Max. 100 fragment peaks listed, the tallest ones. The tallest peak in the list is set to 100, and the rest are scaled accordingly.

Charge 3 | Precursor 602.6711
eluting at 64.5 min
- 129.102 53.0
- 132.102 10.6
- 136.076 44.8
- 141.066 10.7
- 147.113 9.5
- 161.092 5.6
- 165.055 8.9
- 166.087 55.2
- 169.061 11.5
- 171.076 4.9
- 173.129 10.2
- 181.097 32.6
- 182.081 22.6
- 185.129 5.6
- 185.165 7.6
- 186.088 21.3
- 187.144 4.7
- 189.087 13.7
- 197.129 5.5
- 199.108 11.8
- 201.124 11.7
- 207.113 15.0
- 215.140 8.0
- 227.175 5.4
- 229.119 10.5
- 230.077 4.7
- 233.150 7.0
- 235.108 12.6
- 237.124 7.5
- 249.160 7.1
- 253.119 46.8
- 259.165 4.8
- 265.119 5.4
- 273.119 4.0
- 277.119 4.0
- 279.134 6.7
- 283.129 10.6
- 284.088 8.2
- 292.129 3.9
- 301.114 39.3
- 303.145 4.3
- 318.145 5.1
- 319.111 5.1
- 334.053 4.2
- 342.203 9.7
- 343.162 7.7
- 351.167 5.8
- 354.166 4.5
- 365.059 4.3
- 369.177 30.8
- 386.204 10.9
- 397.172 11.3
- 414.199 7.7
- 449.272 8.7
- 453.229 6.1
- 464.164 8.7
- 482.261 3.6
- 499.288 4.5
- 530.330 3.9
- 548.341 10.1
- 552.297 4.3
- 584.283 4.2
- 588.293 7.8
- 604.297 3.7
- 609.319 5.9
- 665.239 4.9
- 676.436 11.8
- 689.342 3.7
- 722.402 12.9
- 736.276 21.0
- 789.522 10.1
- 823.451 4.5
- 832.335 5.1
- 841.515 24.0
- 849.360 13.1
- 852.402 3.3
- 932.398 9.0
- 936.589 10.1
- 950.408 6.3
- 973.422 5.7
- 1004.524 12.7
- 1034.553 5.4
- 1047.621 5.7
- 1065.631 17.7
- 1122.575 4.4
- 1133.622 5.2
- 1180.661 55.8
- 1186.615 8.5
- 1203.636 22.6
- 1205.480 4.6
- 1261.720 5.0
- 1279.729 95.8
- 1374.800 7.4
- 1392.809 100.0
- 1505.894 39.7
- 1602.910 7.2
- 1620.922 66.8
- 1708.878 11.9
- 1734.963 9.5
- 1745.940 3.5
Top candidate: ANDLLVDEFLKVSSKK
Assignment confidence: 0.99
Theoretical neutral mass: 1804.9935 Da | Error: -1.1 ppm | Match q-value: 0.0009 | Precursor neutral mass: 1804.991 Da | Residues the ladder does not order: S13-K15
Ion assignments: y1-H2O at 129.102 | y1 at 147.113 | b2-NH3 at 169.061 | b2 at 186.088 | internal DL-CO at 201.124 | internal LL at 227.175 | internal DL at 229.119 | internal ND at 230.077 | a3 at 273.119 | internal EF at 277.119 | b3-NH3 at 284.088 | b3 at 301.114 | internal DLL at 342.203 | internal NDL at 343.162 | a4 at 386.204 | b4-NH3 at 397.172 | b4 at 414.199 | y4 at 449.272 | y5-H2O at 530.330 | y5 at 548.341 | b6-NH3 at 609.319 | y6 at 676.436 | y7 at 789.522 | y8 at 936.589 | y9-H2O at 1047.621 | y9 at 1065.631 | y10 at 1180.661 | y11-H2O at 1261.720 | y11 at 1279.729 | y12-H2O at 1374.800 | y12 at 1392.809 | y13 at 1505.894 | y14-H2O at 1602.910 | y14 at 1620.922 | y15 at 1734.963

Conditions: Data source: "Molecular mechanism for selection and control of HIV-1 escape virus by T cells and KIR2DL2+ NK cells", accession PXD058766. Organisms in this study: Homo sapiens and Human immunodeficiency virus 1. Which protease was used? None; the peptides were measured undigested. Spectra from Q Exactive HF.